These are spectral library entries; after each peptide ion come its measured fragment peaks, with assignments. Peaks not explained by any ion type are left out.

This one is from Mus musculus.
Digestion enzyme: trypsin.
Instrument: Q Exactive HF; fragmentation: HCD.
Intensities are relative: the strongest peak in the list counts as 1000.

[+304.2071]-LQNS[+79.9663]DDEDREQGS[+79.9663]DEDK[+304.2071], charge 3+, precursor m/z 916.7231
305.215(674) (tag ion)
390.304(373) (a1)
418.299(833) (b1)
451.320(1000) (y1)
546.358(427) (b2)
566.348(239) (y2)
660.401(281) (b3)
675.335(260) (y9-98(2+))
677.380(144) (y3-18)
695.391(435) (y3)
729.422(167) (b4-98)
732.849(119) (y10-98(2+))
797.370(188) (y11-98(2+))
810.417(112) (y4)
844.450(234) (b5-98)
854.884(135) (y12-98(2+))
879.440(86) (y5-98)
936.461(180) (y6-98)
959.477(281) (b6-98)
1088.519(97) (b7-98)
1203.546(160) (b8-98)
1697.685(74) (b11-17)
How sure: 99%

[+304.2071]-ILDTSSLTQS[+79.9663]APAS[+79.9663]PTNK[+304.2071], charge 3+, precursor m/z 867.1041
141.102(92) (int AP-28)
169.098(115) (int AP)
230.114(58) (int TQ)
305.215(424) (tag ion)
336.096(285) (int S[+79.9663]AP)
382.236(80) (y4(2+))
390.304(198) (a1)
416.747(1000) (y5-98(2+))
418.299(454) (b1)
451.321(797) (y1)
452.261(104) (y6-98(2+))
500.792(167) (y7-98(2+))
531.383(209) (b2)
548.337(67) (y2-17)
549.781(146) (y7(2+))
565.364(522) (y2)
646.411(490) (b3)
648.396(95) (y3-18)
666.412(150) (y3)
745.454(78) (y4-18)
747.460(200) (b4)
763.465(547) (y4)
816.480(95) (b5-18)
832.487(291) (y5-98)
834.488(146) (b5)
903.513(524) (b6-18)
921.525(314) (b6)
1000.576(117) (y7-98)
1016.595(189) (b7-18)
1034.607(103) (b7)
1117.640(104) (b8-18)
1135.653(119) (b8)
1332.738(72) (b10-98)
How sure: 95%

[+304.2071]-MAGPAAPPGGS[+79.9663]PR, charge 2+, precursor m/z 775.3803
158.092(90) (y1-17)
175.119(559) (y1)
254.161(72) (y2-18)
255.146(110) (y2-17)
272.172(1000) (y2)
305.215(441) (tag ion)
309.156(81) (int PPGG)
341.194(96) (y3-98)
398.215(62) (y4-98)
408.261(206) (a1)
436.255(683) (b1)
455.236(88) (y5-98)
479.297(54) (a2)
507.293(313) (b2)
552.289(66) (y6-98)
564.315(268) (b3)
649.342(391) (y7-98)
704.409(164) (a5)
720.379(71) (y8-98)
726.392(269) (prec-98(2+))
732.405(415) (b5)
803.442(375) (b6)
888.471(112) (y10-98)
945.492(212) (y11-98)
1016.529(267) (y12-98)
How sure: 99%